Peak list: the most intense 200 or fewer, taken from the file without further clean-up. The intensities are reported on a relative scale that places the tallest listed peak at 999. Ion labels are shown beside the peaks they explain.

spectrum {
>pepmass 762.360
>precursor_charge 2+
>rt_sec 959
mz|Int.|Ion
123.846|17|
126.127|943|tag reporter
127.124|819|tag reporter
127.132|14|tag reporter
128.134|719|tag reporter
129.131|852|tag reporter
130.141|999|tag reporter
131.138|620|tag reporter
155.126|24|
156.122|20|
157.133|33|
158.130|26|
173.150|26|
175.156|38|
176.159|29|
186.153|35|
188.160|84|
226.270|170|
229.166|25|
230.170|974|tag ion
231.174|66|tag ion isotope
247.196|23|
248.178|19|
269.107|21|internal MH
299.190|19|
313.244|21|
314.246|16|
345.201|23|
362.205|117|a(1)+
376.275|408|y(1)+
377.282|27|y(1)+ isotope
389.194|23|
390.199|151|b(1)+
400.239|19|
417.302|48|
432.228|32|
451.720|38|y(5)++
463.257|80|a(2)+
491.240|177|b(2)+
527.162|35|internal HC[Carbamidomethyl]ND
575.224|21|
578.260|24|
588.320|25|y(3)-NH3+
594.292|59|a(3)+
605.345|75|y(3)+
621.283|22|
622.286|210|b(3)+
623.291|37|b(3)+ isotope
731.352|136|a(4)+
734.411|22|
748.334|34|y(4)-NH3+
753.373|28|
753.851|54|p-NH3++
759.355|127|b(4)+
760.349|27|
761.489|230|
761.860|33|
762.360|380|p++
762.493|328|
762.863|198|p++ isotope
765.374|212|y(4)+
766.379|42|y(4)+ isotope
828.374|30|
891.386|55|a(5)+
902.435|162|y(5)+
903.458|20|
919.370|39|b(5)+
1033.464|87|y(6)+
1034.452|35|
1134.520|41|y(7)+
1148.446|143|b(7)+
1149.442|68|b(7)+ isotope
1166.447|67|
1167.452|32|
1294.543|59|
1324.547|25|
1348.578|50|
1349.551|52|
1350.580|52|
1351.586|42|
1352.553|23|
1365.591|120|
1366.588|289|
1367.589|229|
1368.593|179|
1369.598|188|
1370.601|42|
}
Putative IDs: {"[TMT6plex]-C[Carbamidomethyl]TMHC[Carbamidomethyl]NDK[TMT6plex]": 0.99}
Modified residues: a TMT 6/10/11-plex tag on the N-terminus, carbamidomethylation on C1, carbamidomethylation on C5 and a TMT 6/10/11-plex tag on K8
Calculated monoisotopic mass: 1522.7096 Da
Explained intensity: 75%
Cleavages seen: 6 of 7
Taxon: Homo sapiens
Precursor neutral mass: 1522.705 Da

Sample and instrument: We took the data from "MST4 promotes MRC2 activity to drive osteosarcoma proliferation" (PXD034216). Taxon: Homo sapiens. Conditions of this sample: strain: SaOS-2; material: osteosarcoma cells; tmt mix: MST4 overexpression and empty vector control, three replicates each. For digestion, trypsin was used. Fragmentation by HCD; spectra measured on Orbitrap Fusion.